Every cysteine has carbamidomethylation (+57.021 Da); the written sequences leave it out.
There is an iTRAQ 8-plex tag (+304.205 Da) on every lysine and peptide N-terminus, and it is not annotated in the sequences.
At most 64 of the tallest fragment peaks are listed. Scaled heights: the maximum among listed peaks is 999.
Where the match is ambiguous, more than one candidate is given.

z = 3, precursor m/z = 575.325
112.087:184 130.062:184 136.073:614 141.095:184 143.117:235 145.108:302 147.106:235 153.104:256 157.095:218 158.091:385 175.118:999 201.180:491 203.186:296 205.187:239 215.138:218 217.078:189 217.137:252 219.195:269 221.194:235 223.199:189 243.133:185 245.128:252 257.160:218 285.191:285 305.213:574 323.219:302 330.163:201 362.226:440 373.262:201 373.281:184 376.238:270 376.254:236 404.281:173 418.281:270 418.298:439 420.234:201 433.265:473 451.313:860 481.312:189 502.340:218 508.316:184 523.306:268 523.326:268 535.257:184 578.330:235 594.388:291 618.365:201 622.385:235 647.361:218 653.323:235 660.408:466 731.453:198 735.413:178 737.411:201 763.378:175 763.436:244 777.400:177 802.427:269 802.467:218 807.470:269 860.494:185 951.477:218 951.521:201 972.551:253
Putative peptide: QINIGGALEYVSR - 90%
Mods: only the fixed ones
Elemental formula: C69[13C]7H126N21[15N]O23
Calculated monoisotopic mass: 1722.9571 Da
Explained intensity: 21%
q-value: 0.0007
Taxon: Felis catus
Observed mass: 1722.953 Da
Order not shown by the fragments: I2-N3, G5-L8, E9-S12
Ion assignments: 175.118 (y1+), 653.323 (y5+), 951.477 (y9+), 433.265 (b1+), 660.408 (b3+), 158.091 (y1-NH3+), 245.128 (y2-NH3+), 112.087 (immonium R-NH3), 305.213 (whole tag)

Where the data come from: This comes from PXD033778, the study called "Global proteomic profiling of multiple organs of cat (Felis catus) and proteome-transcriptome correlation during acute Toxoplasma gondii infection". Derived from Felis catus. Experimental condition: time: 7 days post-infection. Peptides were produced with trypsin as the protease. The mass spectrometer was TripleTOF 5600.